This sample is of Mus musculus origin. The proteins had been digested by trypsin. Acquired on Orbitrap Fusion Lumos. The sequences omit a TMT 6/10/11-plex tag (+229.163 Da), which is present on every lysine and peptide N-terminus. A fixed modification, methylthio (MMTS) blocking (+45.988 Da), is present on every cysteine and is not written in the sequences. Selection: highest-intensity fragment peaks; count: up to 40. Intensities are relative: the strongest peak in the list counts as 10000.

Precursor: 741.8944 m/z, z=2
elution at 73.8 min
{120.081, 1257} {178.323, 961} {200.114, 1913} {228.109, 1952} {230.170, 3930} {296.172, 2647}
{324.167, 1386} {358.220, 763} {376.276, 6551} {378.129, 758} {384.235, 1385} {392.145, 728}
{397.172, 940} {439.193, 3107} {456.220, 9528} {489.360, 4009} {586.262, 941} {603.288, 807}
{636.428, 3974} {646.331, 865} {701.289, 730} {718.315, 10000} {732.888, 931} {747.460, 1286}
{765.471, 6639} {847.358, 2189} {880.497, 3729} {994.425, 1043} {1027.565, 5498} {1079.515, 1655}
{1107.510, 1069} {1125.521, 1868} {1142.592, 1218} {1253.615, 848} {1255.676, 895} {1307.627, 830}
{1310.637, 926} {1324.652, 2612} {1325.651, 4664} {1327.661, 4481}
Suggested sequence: DQ[Deamidated]EDEIFK
How sure: 45%
Other possibilities: DQ[Deamidated]EDEFIK 45%
The peaks leave doubt about the order of one residue pair.
Interpreted peaks, assuming the first:
ion	m/z
y1	376.276
y3	636.428
y4	765.471
y5	880.497
b3	603.288
b4	718.315
b5	847.358
b7	1107.510
y4-H2O	747.460
b3-NH3	586.262
b4-NH3	701.289
a7	1079.515
precursor-H2O²⁺	732.888
F immonium	120.081
tag ion	230.170